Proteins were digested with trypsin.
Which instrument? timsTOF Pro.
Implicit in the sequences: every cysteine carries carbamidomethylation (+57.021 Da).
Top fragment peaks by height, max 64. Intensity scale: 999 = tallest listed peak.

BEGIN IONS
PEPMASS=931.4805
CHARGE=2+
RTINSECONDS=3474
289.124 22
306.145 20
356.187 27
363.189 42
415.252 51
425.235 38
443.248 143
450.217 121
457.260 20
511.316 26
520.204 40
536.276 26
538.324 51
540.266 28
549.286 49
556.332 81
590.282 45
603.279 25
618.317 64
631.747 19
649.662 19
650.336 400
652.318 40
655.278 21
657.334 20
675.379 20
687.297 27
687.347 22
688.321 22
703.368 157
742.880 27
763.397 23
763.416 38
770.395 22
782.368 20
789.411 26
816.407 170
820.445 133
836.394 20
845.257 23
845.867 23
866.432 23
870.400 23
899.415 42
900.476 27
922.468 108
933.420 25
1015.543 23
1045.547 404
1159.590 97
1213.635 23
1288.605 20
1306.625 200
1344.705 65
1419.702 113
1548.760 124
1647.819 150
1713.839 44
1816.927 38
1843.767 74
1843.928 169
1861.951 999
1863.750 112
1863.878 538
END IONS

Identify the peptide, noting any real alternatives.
{"ITVEIM[Oxidation]NPQGITVSSEK": "99%"}

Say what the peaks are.
y3: 363.19
a4: 415.25
b4-H2O: 425.24
b4: 443.25
y4: 450.22
b5-H2O: 538.32
y5: 549.29
b5: 556.33
y6: 650.34
b6: 703.37
y7: 763.42
y8: 820.45
y16-NH3++: 866.43
parent-H2O++: 922.47
y10: 1045.55
y11: 1159.59
y12-H2O: 1288.61
y12: 1306.63
y13: 1419.70
y14: 1548.76
y15: 1647.82
parent: 1861.95

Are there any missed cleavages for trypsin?
None.

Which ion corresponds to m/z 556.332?
Identity of m/z 556.332: b5 - the first 5 residues (ITVEI), charge 1+.

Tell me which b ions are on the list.
b4, b5 and b6.